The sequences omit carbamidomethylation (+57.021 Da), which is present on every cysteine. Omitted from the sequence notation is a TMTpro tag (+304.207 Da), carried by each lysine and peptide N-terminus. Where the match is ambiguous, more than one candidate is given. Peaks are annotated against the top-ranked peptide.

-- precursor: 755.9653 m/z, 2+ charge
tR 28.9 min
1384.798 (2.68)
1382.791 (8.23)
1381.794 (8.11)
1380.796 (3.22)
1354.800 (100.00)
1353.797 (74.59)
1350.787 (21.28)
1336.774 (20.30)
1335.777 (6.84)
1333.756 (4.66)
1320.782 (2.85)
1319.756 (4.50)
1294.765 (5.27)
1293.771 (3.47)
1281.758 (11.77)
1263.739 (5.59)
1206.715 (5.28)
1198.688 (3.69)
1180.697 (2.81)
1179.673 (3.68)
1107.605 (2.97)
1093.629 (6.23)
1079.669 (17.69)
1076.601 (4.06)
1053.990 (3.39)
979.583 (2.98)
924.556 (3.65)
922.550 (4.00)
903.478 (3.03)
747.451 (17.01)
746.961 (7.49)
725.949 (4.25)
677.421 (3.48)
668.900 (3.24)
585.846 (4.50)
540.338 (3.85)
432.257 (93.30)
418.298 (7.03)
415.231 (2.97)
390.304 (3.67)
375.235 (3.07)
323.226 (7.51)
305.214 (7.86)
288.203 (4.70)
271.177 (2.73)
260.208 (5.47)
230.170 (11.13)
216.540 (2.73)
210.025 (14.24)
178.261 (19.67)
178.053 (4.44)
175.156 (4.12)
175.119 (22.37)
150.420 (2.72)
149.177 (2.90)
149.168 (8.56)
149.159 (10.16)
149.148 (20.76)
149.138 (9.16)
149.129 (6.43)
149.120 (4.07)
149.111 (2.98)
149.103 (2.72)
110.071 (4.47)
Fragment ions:
  175.119 y1
  288.203 y2
  375.235 y3
  432.257 y4
  979.583 y6
  1093.629 y7
  418.298 b1
  1079.669 b4
  540.338 b4(2+)
  271.177 y2-17
  415.231 y4-17
  1076.601 y7-17
  390.304 a1
  746.961 prec-18(2+)
  747.451 prec-17(2+)
  305.214 cleaved tag
First choice: LNKDGSLR
Chance of being right: 0.99
PTMs: only the fixed ones
Monoisotopic mass: 1509.9124 Da
Error: +2.4 ppm
Matched intensity: 30%
Backbone bonds with an ion: 6 of 7
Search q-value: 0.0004
Protein: Basement membrane-specific heparan sulfate proteoglycan core protein (Hspg2, Q05793)
Residues: 3338-3345
Measured neutral mass: 1509.916 Da
Order taken from the database: K3-D4

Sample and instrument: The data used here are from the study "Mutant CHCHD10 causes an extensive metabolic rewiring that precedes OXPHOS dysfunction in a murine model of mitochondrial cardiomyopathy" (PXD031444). Organism: Mus musculus. Recorded for this sample: material: heart. The digestion used trypsin. Mass spectrometer: Orbitrap Fusion Lumos. Fragmentation method: HCD.